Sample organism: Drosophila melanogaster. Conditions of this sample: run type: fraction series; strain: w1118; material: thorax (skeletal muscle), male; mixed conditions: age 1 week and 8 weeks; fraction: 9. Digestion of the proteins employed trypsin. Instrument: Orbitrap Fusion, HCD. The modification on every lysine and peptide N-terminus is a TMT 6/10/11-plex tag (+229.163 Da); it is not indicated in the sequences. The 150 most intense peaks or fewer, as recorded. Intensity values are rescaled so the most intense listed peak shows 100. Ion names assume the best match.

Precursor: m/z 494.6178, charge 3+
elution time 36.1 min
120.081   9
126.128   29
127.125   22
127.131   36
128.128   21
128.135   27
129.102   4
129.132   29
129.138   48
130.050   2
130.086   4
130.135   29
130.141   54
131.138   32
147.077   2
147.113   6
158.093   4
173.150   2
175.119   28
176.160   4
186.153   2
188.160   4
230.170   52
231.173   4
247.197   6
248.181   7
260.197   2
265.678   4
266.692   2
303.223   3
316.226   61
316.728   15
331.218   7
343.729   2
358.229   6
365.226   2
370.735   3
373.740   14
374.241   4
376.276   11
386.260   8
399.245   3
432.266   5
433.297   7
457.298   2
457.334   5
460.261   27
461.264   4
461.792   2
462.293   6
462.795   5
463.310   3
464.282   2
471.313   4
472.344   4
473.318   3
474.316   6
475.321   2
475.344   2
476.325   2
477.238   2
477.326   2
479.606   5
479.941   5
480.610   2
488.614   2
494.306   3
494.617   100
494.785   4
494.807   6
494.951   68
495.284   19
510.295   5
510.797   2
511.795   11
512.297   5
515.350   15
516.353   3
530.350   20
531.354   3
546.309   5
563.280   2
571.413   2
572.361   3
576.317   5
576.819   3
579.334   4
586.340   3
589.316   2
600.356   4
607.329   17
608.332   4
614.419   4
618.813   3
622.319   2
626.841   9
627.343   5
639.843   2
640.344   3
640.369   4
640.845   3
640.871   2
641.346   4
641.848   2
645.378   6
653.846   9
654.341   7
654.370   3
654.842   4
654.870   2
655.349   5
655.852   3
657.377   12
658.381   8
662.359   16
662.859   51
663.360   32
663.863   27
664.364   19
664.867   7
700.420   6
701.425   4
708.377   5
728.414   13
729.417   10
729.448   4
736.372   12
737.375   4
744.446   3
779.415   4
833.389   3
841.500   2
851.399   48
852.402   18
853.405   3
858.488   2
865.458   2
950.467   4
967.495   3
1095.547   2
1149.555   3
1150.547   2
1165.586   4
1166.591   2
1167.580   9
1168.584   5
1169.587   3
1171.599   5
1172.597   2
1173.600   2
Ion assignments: 175.119 = y_1 +R, 266.692 = y_2++ +K, 316.226 = y_3++ +V, 373.740 = y_4++ +D, 511.795 = y_6++ +FE, 576.317 = y_7++ +E, 331.218 = b_1 +T, 460.261 = b_2 +E, 607.329 = b_3 +F, 736.372 = b_4 +E, 851.399 = b_5 +D, 950.467 = b_6 +V, 654.370 = b_7++ +K, 158.093 = y_1-NH3, 515.350 = y_2-NH3, 614.419 = y_3-NH3, 729.448 = y_4-NH3, 365.226 = y_4-NH3++, 858.488 = y_5-NH3, 589.316 = b_3-H2O, 833.389 = b_5-H2O, 303.223 = a_1, 432.266 = a_2, 579.334 = a_3, 708.377 = a_4, 488.614 = parent-H2O+++, 494.617 = parent+++, 457.334 = int VK, 572.361 = int DVK, 120.081 = immonium F, 230.170 = intact tag, 126.128 = reporter, 127.125 = reporter, 127.131 = reporter, 128.128 = reporter, 128.135 = reporter, 129.132 = reporter, 129.138 = reporter, 130.135 = reporter, 130.141 = reporter, 131.138 = reporter, 231.173 = intact tag isotope, 316.728 = y_3++ isotope, 374.241 = y_4++ isotope, 461.264 = b_2 isotope, 494.951 = parent+++ isotope, 495.284 = parent+++ 2nd isotope, 512.297 = y_6++ isotope, 516.353 = y_2-NH3 isotope, 576.819 = y_7++ isotope, 608.332 = b_3 isotope, 654.870 = b_7++ isotope, 737.375 = b_4 isotope, 852.402 = b_5 isotope, 853.405 = b_5 2nd isotope
Proposed peptide: TEFEDVKR
Match confidence: 99%
Molecular formula: C60[13C]8H110N14[15N]2O20
Calculated monoisotopic mass: 1480.8291 Da
Error: +1.6 ppm
Explained intensity: 64%
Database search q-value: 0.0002
Neutral mass: 1480.832 Da
Residues whose order the peaks leave open: none